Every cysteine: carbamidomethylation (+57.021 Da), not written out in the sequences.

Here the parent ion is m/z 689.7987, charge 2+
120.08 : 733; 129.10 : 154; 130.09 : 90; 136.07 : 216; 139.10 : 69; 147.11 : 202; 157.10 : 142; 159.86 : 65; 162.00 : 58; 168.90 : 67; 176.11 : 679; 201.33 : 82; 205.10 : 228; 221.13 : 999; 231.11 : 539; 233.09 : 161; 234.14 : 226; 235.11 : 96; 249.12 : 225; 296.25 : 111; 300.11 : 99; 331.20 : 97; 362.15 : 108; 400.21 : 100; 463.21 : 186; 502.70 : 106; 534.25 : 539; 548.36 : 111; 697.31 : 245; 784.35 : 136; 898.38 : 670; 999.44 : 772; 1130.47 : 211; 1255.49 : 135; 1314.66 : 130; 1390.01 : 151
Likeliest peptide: FTMTNSYANDSK
Conf.: firm
Modifications: none | Molecular formula: C58H87N15O22S | Monoisotopic mass: 1377.5871 Da | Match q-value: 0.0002 | Protein match: Vacuolar membrane protein YNL058C (YNL058C, P53947) | Protein positions: 122-133 | Order not fixed by the main ion series: F1-T2, N9-D10
Interpreted peaks:
* 221.13 = a2
* 999.44 = y9
* 120.08 = imm F
* 898.38 = y8
* 231.11 = b2-H2O
* 534.25 = y5
* 697.31 = y6
* 205.10 = int. TM-CO
* 234.14 = y2
* 249.12 = b2
* 136.07 = imm Y
* 1130.47 = y10
* 147.11 = y1
* 463.21 = y4
* 233.09 = int. TM
* 129.10 = y1-H2O
* 784.35 = y7
* 362.15 = b3-H2O
* 235.11 = int. YA
* 130.09 = y1-NH3

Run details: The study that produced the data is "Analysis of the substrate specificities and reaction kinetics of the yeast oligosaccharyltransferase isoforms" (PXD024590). Sample organism: Saccharomyces cerevisiae. Immunopurified OST complexes (Ost4-1D4 tag) digested by FASP with trypsin; for site occupancy, peptides deglycosylated with EndoH; C18 ZipTip desalting; nanoLC C18 on Q Exactive, HCD data-dependent MS/MS (400–2000 m/z for occupancy, 800–2000 m/z for glycoprofiling). Experimental condition: strain: BY4742 derivative; material: purified oligosaccharyltransferase complex; genotype: OST3 complex only (ost6 deletion, OST3 overexpression, OST4-1D4 tag); extract: tryptic peptides, EndoH deglycosylated. Protease used: trypsin. For these measurements the instrument was Q Exactive and fragmentation was done by HCD.